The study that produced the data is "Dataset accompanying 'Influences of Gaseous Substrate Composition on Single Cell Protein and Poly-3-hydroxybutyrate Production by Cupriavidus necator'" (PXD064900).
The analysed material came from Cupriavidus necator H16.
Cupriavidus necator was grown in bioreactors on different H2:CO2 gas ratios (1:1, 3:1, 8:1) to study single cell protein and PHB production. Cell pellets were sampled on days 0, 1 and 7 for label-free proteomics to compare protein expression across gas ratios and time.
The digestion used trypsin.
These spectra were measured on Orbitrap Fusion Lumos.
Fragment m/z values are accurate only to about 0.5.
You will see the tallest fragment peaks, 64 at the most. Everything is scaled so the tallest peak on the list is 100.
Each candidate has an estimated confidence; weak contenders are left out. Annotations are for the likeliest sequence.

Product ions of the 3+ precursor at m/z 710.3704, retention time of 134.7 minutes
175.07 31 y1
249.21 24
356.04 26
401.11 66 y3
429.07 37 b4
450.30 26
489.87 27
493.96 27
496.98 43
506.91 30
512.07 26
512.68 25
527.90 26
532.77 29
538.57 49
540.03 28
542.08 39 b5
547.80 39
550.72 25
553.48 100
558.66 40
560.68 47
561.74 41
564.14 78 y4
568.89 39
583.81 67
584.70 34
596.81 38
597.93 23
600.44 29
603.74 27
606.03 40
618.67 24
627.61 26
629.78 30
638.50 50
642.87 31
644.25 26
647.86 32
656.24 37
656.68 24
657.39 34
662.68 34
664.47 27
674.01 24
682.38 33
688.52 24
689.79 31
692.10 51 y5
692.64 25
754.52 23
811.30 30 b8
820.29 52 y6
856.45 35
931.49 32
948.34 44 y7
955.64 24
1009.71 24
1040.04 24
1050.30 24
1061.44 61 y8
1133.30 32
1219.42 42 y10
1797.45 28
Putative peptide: ADNQILGVVSALQQQYPER
Conf.: confident
PTMs: none
Theoretical neutral mass: 2128.0913 Da
Precursor error: -0.9 ppm
Share of listed intensity explained: 23%
Bonds covered: 11 of 18
Protein match: PhoH family protein (H16_A2270, Q0K9F4)
Location: 210-228
Organism: Cupriavidus necator
Precursor neutral mass: 2128.089 Da
Order not fixed by the main ion series: A1-Q4, L6-V8, S10-A11, P17-E18